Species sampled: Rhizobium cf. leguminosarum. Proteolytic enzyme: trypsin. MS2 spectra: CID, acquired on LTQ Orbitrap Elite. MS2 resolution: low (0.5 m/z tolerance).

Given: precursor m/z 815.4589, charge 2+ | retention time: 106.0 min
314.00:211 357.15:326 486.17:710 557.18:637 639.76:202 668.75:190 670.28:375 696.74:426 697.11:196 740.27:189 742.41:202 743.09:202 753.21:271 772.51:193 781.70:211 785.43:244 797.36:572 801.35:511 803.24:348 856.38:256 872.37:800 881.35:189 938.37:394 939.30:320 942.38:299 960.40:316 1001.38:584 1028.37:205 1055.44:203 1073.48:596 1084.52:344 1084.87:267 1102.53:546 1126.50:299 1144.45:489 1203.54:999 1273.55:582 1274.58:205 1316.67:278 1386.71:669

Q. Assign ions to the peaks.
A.
- y3+, 357.15
- y4+, 486.17
- y5+, 557.18
- y6+, 670.28
- y7+, 801.35
- y8+, 872.37
- y9+, 1001.38
- y10+, 1102.53
- y11+, 1203.54
- y12+, 1316.67
- b3+, 314.00
- b9+, 960.40
- b10+, 1073.48
- b11+, 1144.45
- b12+, 1273.55
- b13+, 1386.71
- b7-H2O+, 740.27
- b9-H2O+, 942.38
- b10-H2O+, 1055.44
- b11-H2O+, 1126.50
- b12+ iso1, 1274.58

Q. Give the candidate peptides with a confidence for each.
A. SLLITTEAMIAELPK
Reliability: 99%
Other candidates: none

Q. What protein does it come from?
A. Chaperonin GroEL (groEL, B5ZRD6, Rhizobium leguminosarum), residues 512 to 526 (not unique: other genes encoding it, 1).

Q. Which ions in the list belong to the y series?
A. y3, y4, y5, y6, y7, y8, y9, y10, y11 and y12.

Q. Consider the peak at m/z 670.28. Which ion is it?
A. The peak at m/z 670.28 is y6+: the last 6 residues (IAELPK), charge 1+.

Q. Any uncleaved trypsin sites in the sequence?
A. There are none.